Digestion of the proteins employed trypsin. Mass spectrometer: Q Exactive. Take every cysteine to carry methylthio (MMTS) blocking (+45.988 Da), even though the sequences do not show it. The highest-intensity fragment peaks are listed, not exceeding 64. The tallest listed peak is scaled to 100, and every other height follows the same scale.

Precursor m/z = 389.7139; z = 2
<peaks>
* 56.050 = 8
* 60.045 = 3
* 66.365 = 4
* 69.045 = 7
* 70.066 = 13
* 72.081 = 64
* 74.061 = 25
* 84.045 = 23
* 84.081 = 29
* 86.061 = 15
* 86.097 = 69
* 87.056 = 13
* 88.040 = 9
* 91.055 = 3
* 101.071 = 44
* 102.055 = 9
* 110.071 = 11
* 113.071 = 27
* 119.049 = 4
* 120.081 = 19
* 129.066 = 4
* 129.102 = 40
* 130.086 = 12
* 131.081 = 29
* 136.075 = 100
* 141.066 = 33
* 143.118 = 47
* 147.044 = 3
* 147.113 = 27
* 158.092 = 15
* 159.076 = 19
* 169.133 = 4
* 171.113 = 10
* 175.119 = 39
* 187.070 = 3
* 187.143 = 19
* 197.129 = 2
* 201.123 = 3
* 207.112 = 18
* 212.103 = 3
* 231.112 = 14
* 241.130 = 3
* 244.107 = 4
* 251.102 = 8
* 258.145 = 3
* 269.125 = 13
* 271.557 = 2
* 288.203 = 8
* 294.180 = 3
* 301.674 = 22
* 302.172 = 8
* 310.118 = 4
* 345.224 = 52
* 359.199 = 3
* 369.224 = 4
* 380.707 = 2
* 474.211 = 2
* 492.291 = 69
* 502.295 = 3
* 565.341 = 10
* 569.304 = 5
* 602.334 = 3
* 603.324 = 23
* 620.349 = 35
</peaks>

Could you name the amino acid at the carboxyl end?
R (arginine).

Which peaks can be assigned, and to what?
74.061 (imm T); 84.045 (imm Q-NH3); 86.097 (imm L/I); 101.071 (imm Q); 120.081 (imm F); 131.081 (a2); 141.066 (b2-H2O); 158.092 (y1-NH3); 159.076 (b2); 175.119 (y1); 269.125 (b3-H2O); 288.203 (y2); 345.224 (y3); 380.707 (p-H2O++); 492.291 (y4); 603.324 (y5-NH3); 620.349 (y5)

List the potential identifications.
GTQFGLR (prob. 99%)